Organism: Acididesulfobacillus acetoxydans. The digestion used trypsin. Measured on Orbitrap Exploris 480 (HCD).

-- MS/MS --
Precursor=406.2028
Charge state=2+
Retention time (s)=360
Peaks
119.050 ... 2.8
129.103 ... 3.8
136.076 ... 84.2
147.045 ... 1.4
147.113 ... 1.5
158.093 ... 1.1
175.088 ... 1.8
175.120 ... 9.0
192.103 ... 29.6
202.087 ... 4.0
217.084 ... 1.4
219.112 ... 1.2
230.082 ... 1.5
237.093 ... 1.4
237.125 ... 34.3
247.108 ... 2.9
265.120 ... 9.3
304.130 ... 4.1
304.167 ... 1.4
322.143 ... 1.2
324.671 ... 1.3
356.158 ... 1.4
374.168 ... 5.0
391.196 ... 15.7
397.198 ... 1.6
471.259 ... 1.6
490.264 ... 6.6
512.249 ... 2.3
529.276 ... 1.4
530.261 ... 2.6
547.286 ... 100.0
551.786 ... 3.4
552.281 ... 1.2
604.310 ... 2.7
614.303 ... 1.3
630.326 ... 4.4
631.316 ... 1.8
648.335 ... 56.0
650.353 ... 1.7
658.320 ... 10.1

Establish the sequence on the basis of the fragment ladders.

The 2+ precursor ion, m/z 406.2028, has neutral mass 810.391 Da.

y series, read from the C-terminus, starting from water plus a proton (19.018):
y1 175.120: +156.102 = R
y2 304.167: +129.047 = E
y3 391.196: +87.029 = S
y4 490.264: +99.068 = V
y5 547.286: +57.022 = G
y6 648.335: +101.049 = T
From the end of the y ladder to the whole peptide (MH+): 163.06 = Y

Reading from the N-terminal end, the b series starts at a proton (1.007):
b2 265.120: +264.113 = possibly T + Y (order not shown)
b3 322.143: +57.023 = G

YTGVSER, calculated mass 810.387 Da, is the peptide that was matched.

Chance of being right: 0.99
Peak labels: y5 at 547.286, Imm-Y at 136.076, y6 at 648.335, a2 at 237.125, y3 at 391.196, b2 at 265.120, y1 at 175.120, y4 at 490.264, y3-17 at 374.168, y6-18 at 630.326, b3-18 at 304.130, b2-18 at 247.108, y5-17 at 530.261, parent-18^2 at 397.198, internal SE at 217.084, y2 at 304.167, y5-18 at 529.276, y6^2 at 324.671, b3 at 322.143, y1-17 at 158.093